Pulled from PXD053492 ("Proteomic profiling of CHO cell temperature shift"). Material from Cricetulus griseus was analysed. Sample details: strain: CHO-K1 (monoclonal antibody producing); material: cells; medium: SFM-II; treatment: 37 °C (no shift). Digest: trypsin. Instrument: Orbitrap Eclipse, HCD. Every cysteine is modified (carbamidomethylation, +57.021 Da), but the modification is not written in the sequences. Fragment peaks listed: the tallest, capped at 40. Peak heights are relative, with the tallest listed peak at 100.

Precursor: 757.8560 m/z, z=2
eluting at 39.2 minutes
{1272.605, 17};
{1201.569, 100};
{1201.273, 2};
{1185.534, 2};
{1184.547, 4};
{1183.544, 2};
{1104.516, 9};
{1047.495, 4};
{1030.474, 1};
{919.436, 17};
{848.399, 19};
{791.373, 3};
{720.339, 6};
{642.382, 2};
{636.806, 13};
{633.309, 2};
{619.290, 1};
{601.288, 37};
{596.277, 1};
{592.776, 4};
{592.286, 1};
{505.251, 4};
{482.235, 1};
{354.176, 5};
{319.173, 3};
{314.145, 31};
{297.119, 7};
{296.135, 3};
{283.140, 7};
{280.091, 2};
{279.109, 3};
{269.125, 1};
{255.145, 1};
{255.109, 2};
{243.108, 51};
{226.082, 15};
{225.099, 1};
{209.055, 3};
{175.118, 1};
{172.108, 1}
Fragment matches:
* 175.12 = y1 +R
* 319.17 = y3 +GS
* 505.25 = y4 +W
* 633.31 = y5 +Q
* 720.34 = y6 +S
* 791.37 = y7 +A
* 848.40 = y8 +G
* 919.44 = y9 +A
* 1047.50 = y10 +Q
* 1104.52 = y11 +G
* 1201.57 = y12 +P
* 601.29 = y12++
* 1272.61 = y13 +A
* 636.81 = y13++
* 243.11 = b2 +NQ
* 314.15 = b3 +A
* 596.28 = b6 +PGQ
* 1030.47 = y10-NH3
* 1184.55 = y12-NH3
* 592.29 = y12-H2O++
* 592.78 = y12-NH3++
* 225.10 = b2-H2O
* 226.08 = b2-NH3
* 296.14 = b3-H2O
* 297.12 = b3-NH3
* 283.14 = PGQ internal
* 354.18 = QAPG internal
* 482.24 = PGQAGA internal
Assignment: NQAPGQAGASQWGSR
Est. probability: 0.99
Chemical formula: C62H95N23O22; Intensity explained: 95%; Bond coverage: 12 of 14; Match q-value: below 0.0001; Observed mass: 1513.697 Da; Residues the ladder does not order: N1-Q2, G13-S14